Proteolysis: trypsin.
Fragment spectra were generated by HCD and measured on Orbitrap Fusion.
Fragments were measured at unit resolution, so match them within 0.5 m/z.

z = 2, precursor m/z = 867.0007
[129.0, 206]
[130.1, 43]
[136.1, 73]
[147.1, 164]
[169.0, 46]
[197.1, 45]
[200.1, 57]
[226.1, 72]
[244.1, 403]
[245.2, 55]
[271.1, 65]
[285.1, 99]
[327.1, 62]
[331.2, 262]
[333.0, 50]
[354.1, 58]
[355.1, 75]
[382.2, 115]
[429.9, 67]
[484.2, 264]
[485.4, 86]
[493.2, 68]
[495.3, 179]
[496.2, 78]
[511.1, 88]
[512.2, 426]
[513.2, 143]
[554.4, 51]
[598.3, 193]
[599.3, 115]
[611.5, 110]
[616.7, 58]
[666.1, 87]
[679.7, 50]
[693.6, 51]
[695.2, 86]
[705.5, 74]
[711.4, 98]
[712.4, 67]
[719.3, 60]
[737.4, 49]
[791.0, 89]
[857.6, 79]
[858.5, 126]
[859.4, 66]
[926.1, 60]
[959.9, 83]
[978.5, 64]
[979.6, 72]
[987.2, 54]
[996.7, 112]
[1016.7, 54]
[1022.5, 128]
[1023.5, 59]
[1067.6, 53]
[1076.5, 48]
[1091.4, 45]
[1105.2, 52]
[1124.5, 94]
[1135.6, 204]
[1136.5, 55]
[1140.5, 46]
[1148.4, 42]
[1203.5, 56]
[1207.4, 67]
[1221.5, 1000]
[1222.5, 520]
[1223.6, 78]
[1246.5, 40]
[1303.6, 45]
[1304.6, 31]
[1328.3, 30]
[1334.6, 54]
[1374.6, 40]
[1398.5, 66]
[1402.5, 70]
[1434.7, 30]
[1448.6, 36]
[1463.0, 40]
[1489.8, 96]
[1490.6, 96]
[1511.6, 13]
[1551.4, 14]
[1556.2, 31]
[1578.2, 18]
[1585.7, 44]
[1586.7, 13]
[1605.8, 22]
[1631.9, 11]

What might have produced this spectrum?
KGVNLPGAAVDLPAVSPK
Confidence in the match: 99%

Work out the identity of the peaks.
129.0 = y1-H2O+; 147.1 = y1+; 169.0 = b2-NH3+; 226.1 = y2-H2O+; 244.1 = y2+; 285.1 = b3+; 331.2 = y3+; 382.2 = b4-NH3+; 484.2 = a5+ or y5-NH3+; 495.3 = b5-NH3+; 496.2 = b5-NH3+ 13C; 512.2 = b5+; 513.2 = b5+ 13C; 598.3 = y6+; 611.5 = y13++; 666.1 = b7+; 711.4 = y7+; 719.3 = b8-H2O+; 737.4 = b8+; 978.5 = y10-H2O+; 979.6 = y10-NH3+; 1022.5 = b11+; 1023.5 = b11+ 13C; 1067.6 = y11+; 1124.5 = y12+; 1135.6 = b12+; 1136.5 = b12+ 13C; 1203.5 = y13-H2O+; 1221.5 = y13+; 1222.5 = y13+ 13C; 1303.6 = b14+; 1304.6 = b14+ 13C; 1334.6 = y14+; 1489.8 = b16+; 1490.6 = b16+ 13C

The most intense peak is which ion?
m/z 1221.5: y13+, the last 13 residues (PGAAVDLPAVSPK), charge 1+.

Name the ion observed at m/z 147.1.
The ion observed at m/z 147.1 is y1+. It represents the last residue (K), charge 1+.